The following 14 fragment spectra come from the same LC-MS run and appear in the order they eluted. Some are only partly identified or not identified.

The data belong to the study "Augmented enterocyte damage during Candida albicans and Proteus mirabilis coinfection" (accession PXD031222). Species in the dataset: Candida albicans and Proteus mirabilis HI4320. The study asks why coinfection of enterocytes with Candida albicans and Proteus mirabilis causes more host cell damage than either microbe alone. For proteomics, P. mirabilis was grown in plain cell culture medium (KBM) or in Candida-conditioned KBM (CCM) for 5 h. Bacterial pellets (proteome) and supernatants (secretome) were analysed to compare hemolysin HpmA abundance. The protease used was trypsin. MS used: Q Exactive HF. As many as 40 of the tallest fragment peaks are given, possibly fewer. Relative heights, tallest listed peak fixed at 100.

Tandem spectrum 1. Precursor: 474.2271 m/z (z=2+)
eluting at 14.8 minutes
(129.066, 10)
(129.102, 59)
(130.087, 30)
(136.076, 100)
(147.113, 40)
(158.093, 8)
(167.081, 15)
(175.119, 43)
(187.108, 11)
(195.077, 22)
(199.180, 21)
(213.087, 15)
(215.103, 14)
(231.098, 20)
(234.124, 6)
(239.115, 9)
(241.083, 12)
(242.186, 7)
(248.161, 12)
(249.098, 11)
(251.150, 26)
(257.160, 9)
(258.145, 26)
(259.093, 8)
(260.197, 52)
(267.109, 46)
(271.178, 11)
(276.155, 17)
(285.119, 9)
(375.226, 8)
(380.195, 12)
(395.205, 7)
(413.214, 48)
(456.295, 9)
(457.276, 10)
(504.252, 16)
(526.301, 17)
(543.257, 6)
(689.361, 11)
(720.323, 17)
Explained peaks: y(1) +K = 147.113, y(2) +E = 276.155, y(3) +H = 413.214, y(4) +L = 526.301, y(5) +Y = 689.361, b(2) +EE = 259.093, y(1)-18 = 129.102, y(1)-17 = 130.087, y(2)-18 = 258.145, y(3)-18 = 395.205, b(2)-18 = 241.083, a(2) = 231.098, HE-28 internal = 239.115, HE-18 internal = 249.098, LH internal = 251.150, HE internal = 267.109, LHE internal = 380.195, EYLH internal = 543.257, immonium Y = 136.076
First choice: EEYLHEK
Confidence: 90%
Mods: none

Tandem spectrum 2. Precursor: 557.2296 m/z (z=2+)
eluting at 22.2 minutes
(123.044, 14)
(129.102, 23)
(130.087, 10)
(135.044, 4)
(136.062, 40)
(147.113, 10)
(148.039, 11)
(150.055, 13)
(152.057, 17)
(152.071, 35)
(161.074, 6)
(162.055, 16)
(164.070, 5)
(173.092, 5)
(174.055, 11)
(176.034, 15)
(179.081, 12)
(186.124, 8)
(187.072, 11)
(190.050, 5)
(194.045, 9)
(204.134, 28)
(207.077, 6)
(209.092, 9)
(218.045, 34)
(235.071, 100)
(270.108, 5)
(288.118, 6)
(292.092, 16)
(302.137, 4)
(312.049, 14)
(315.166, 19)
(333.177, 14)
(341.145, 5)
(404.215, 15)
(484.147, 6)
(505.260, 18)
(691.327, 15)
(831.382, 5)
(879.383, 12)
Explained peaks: no ion series assigned
First choice: no peptide assigned

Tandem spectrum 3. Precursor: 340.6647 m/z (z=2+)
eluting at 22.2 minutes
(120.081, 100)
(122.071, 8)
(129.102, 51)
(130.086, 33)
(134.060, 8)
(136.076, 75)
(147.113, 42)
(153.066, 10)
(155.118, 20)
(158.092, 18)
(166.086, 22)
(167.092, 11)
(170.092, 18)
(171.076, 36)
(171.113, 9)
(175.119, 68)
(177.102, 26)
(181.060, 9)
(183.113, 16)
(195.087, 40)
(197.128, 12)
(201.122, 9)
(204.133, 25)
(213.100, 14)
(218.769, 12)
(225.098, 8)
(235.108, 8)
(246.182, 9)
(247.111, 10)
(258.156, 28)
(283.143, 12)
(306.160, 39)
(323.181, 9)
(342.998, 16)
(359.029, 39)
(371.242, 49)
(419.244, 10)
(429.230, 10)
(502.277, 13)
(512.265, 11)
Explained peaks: no ion series assigned
First choice: no peptide assigned

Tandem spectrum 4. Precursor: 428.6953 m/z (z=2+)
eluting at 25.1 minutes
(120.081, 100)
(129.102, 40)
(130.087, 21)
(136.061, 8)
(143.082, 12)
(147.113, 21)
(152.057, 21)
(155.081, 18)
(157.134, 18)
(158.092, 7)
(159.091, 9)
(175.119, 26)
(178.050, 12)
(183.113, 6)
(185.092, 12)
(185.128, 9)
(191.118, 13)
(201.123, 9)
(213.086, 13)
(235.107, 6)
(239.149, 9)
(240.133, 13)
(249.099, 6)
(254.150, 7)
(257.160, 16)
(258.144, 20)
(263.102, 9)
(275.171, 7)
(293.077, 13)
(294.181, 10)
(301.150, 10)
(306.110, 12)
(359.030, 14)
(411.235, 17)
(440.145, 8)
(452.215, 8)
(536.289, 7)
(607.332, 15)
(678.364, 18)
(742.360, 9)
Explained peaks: no ion series assigned
First choice: not identified

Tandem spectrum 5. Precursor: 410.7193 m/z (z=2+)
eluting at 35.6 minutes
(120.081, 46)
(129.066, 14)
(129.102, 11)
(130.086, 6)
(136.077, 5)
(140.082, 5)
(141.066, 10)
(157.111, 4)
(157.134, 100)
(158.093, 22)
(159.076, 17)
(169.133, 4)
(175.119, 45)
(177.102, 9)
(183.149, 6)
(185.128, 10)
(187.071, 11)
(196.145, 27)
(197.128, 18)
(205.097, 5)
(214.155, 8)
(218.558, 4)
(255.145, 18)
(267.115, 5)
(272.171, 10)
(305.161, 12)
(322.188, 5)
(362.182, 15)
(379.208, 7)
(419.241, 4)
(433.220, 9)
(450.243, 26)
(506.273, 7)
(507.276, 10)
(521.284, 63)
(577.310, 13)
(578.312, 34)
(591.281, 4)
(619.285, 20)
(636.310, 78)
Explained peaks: no ion series assigned
First choice: none found

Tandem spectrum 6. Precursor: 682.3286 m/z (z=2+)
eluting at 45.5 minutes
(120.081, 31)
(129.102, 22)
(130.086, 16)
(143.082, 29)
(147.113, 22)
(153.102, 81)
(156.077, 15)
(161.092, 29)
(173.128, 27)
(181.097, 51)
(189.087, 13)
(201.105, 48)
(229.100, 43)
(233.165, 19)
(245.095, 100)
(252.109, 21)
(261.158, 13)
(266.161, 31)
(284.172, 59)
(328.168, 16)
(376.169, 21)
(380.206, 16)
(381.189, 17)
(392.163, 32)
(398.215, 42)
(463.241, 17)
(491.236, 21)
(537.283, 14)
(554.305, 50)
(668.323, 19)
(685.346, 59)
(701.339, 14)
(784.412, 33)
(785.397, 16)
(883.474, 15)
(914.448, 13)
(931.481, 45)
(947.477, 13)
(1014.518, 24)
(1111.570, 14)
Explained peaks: no ion series assigned
First choice: no peptide assigned

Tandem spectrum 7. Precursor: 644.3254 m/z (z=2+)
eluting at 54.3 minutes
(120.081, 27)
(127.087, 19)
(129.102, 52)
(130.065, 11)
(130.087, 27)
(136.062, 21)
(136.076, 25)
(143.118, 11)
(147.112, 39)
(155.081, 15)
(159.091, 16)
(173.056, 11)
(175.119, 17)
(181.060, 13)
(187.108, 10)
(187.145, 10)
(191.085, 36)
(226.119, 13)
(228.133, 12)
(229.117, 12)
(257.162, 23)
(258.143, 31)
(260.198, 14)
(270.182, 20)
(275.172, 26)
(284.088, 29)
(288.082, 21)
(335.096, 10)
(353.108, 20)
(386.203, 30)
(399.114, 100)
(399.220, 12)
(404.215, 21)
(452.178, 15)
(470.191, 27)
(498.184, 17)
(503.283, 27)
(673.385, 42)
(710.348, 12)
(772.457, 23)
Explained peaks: no ion series assigned
First choice: no reliable match

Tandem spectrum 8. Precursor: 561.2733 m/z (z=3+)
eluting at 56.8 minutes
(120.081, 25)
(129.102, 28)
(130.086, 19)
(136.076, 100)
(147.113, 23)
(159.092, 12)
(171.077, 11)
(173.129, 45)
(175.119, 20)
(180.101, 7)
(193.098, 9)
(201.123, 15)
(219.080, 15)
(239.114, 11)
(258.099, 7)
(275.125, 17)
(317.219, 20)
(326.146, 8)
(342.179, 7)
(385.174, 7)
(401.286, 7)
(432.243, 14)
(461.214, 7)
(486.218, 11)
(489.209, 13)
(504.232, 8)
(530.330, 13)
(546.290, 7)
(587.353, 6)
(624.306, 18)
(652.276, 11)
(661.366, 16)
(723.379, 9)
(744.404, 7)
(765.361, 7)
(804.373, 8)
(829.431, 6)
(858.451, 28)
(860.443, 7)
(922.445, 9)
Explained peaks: no ion series assigned
First choice: no peptide assigned

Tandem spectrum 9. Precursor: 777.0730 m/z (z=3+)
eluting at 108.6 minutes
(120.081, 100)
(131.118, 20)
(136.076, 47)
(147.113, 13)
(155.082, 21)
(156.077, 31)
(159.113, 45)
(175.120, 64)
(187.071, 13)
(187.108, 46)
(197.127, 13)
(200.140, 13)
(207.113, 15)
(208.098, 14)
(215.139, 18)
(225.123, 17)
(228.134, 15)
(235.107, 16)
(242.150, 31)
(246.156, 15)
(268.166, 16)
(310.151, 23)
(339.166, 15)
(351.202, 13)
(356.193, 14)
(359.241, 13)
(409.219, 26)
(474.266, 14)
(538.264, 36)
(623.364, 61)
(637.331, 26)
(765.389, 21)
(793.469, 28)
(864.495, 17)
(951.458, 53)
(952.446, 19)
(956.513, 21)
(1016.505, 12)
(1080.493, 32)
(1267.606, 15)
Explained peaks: y(1) +R = 175.120, y(3) +AL = 359.241, y(4) +D = 474.266, y(9) = 1016.505, y(11) +NH = 1267.606, b(2) +LQ = 242.150, b(3) +N = 356.193, b(2)-17 = 225.123, b(3)-17 = 339.166
First choice: LQNIMVLHINHANEIDDALR
Confidence: 90%
Mods: none
Looks chimeric with: VTIENAGSSEFLEGEQVEYAR, 3+, precursor 776.70. Ions: y(2) = 246.156, y(3) = 409.219, y(4) = 538.264, y(5) = 637.331, y(6) = 765.389, y(8) = 951.458, y(9) = 1080.493

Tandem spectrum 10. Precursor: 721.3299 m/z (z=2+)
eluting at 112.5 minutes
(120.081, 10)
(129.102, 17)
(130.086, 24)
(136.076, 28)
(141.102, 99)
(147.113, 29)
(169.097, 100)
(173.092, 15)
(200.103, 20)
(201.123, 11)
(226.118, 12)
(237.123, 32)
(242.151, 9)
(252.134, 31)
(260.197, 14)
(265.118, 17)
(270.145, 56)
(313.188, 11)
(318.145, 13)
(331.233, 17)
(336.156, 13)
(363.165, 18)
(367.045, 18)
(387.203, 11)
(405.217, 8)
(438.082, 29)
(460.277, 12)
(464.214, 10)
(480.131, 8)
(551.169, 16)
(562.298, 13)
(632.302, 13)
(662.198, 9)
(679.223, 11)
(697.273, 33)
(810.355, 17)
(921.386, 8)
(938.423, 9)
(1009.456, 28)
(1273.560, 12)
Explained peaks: no ion series assigned
First choice: unassigned

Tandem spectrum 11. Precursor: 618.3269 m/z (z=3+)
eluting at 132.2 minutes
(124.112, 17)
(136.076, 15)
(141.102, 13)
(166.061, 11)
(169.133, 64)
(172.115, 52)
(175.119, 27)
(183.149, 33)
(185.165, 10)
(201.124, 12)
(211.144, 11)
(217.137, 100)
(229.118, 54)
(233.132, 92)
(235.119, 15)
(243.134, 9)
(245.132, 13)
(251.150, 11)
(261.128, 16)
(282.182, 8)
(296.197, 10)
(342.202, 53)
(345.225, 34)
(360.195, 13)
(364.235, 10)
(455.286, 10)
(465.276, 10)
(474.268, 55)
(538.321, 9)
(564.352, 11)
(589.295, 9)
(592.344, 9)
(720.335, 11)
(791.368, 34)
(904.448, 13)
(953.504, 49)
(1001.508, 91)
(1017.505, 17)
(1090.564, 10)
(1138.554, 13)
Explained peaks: y(1) +R = 175.119, b(2) +HL = 251.150, b(3) +I = 364.235, b(5) +DI = 592.344, a(5) = 564.352
First choice: HLIDIKNWQPTSSASR
Confidence: 45%
Alternative assignments: another sequence or form, probability 55%

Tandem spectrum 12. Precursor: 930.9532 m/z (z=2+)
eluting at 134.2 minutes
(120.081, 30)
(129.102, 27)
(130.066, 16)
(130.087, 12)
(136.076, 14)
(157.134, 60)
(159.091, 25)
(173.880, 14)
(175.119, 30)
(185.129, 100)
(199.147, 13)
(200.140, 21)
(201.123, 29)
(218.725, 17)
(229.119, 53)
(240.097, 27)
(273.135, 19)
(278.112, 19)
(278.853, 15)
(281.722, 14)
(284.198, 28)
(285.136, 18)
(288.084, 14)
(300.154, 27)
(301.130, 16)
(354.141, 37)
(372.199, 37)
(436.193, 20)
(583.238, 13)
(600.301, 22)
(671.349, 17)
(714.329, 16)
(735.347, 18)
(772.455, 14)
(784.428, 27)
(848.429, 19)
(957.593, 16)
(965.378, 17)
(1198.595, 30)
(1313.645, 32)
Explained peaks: no ion series assigned
First choice: no reliable match

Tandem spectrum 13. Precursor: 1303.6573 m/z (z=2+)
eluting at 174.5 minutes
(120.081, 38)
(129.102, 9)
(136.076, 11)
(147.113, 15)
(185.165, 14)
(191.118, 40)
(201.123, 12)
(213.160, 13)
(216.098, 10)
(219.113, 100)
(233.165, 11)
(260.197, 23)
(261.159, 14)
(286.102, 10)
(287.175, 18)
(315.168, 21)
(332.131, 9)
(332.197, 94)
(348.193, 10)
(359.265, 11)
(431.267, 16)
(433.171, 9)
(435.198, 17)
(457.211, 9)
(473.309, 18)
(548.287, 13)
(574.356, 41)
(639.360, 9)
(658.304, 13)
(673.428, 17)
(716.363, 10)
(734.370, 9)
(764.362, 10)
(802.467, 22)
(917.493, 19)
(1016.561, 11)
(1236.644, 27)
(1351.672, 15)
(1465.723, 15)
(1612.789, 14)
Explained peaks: no ion series assigned
First choice: none found

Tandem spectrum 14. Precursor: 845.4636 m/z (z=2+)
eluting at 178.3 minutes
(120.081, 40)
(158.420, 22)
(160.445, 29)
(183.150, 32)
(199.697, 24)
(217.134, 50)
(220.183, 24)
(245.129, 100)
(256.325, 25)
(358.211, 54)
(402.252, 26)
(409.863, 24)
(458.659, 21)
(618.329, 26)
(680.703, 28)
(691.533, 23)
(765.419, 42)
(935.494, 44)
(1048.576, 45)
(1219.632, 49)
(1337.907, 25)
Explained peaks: no ion series assigned
First choice: no confident match